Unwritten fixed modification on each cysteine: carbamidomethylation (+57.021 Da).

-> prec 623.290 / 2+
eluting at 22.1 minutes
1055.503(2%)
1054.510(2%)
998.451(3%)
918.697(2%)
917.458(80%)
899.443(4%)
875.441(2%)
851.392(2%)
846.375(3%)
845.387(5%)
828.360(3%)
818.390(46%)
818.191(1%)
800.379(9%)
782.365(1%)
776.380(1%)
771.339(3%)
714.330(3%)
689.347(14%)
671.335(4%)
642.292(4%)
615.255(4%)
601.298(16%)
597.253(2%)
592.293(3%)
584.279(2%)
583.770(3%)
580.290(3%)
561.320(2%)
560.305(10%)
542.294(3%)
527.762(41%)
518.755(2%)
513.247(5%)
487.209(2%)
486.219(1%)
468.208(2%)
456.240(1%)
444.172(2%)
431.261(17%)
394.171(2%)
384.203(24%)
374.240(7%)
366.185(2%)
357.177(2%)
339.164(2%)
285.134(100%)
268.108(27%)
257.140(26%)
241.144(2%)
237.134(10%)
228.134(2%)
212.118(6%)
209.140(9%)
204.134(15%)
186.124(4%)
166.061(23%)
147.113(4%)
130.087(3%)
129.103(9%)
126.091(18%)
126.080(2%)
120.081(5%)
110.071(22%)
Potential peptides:
- FHVEEEGK[Malonyl]GK (almost certain, 99%)
Modified residues: malonylation on K8
Bond coverage: 8 of 9
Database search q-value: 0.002
Peaks accounted for: 110.071 immonium H; 120.081 immonium F; 129.103 y1-18; 130.087 y1-17; 147.113 y1; 186.124 y2-18; 204.134 y2; 257.140 a2; 285.134 b2; 384.203 b3; 513.247 b4; 642.292 b5; 771.339 b6; 828.360 b7

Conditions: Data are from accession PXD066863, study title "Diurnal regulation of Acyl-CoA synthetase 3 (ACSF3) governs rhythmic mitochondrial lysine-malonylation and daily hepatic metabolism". Taxonomy: Mus musculus. Liver extracts in 8 M urea with inhibitors, mixed with heavy SILAC reference, reduced, alkylated, LysC/trypsin digested, HLB desalted; anti-malonyl-lysine immunoaffinity enrichment; nanoLC C18 90-min gradient on Orbitrap Exploris 480. The digest was prepared with trypsin. Instrument and fragmentation method: Orbitrap Exploris 480, HCD.